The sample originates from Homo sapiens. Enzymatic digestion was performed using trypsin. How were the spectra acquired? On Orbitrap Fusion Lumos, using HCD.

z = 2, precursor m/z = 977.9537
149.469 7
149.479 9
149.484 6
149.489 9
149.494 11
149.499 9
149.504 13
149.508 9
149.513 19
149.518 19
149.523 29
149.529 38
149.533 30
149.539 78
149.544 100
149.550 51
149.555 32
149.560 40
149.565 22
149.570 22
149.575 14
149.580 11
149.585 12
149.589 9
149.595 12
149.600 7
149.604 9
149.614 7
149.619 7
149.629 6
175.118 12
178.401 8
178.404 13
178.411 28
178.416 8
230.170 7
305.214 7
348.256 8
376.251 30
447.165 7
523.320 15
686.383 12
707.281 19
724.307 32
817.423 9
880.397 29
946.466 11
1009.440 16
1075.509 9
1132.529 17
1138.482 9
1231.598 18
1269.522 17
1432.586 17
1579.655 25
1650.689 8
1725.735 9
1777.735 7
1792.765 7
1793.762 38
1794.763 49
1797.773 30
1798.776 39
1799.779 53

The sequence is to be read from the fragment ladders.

With m/z 977.9537 and charge 2+, the precursor has a neutral mass of 1953.893 Da.

y series, read from the C-terminus, starting from water plus a proton (19.018):
y1 175.118: +156.100 = R
y? 724.307: +549.189 = a stretch that the mass alone does not identify
y? 880.397: +156.090 = possibly R, or G + V
y? 1009.440: +129.043 = E
y? 1138.482: +129.042 = E
y? 1269.522: +131.040 = M
y? 1432.586: +163.064 = Y
y? 1579.655: +147.069 = F
Delta mass, final y ion to intact peptide (MH+): 375.25 = A with the terminal +304.21

b ladder, read from the N-terminal end, beginning with a proton (1.007):
b1 376.251: +375.244 = A with the terminal +304.21
b2 523.320: +147.069 = F
b3 686.383: +163.063 = Y
b4 817.423: +131.040 = M
b5 946.466: +129.043 = E
b6 1075.509: +129.043 = E
b7 1132.529: +57.020 = G
b8 1231.598: +99.069 = V

Result: [TMTpro]-AFYMEEGV<gap 549.189>R, incomplete where a mass is shown.

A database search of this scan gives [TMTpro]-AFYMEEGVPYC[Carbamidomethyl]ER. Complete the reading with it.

The gap of 549.189 is PYC[Carbamidomethyl]E, calculated 549.189.
The whole peptide comes to 1953.893 Da, against 1953.893 measured.

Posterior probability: 99%
Annotated peaks: 175.118 [y1] | 305.214 [whole tag] | 348.256 [a1] | 376.251 [b1] | 447.165 [y3-NH3] | 523.320 [b2] | 686.383 [b3] | 707.281 [y5-NH3] | 724.307 [y5] | 817.423 [b4] | 880.397 [y7] | 946.466 [b5] | 1009.440 [y8] | 1075.509 [b6] | 1132.529 [b7] | 1138.482 [y9] | 1231.598 [b8] | 1269.522 [y10] | 1432.586 [y11] | 1579.655 [y12]